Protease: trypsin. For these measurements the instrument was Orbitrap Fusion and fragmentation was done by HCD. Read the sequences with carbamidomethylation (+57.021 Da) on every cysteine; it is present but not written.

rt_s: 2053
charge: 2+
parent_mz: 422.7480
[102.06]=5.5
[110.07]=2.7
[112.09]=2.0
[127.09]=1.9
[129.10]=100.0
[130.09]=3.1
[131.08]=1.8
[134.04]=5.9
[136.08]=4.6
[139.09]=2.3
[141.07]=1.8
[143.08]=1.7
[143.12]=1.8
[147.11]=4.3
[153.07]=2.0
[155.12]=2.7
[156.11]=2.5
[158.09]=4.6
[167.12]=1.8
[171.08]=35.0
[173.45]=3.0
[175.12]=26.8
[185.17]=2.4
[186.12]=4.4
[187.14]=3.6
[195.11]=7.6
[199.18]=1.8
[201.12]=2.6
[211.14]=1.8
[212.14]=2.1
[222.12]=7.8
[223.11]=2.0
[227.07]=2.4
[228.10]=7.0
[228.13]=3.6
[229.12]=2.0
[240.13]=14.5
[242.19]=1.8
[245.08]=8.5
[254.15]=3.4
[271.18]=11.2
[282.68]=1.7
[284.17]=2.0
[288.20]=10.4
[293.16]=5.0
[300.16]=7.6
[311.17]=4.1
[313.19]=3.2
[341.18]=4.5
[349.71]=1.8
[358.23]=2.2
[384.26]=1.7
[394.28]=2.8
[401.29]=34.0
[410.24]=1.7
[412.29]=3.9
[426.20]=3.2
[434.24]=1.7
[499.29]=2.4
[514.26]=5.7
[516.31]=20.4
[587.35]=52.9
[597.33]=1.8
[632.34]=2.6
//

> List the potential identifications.
EKADILR
Assignment confidence: almost certain

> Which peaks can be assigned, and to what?
mz,ion
587.35,y5
401.29,y3
175.12,y1
516.31,y4
240.13,b2-H2O
271.18,y2-NH3
288.20,y2
300.16,internal-ADI
102.06,a1
158.09,y1-NH3
311.17,b3-H2O
426.20,b4-H2O
201.12,internal-DI-CO
499.29,y4-NH3
358.23,y6(2+)
229.12,internal-DI
112.09,imm(R-NH3)
349.71,y6-NH3(2+)
384.26,y3-NH3

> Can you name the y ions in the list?
y1, y2, y3, y4, y5 and y6.

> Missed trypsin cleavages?
The peptide has 1, after K2.

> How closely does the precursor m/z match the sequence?
The theoretical m/z is 422.7480, which gives an error of 0.0 ppm.

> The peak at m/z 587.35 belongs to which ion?
The peak at m/z 587.35 is assigned to y5, which represents the last 5 residues (ADILR), charge 1+.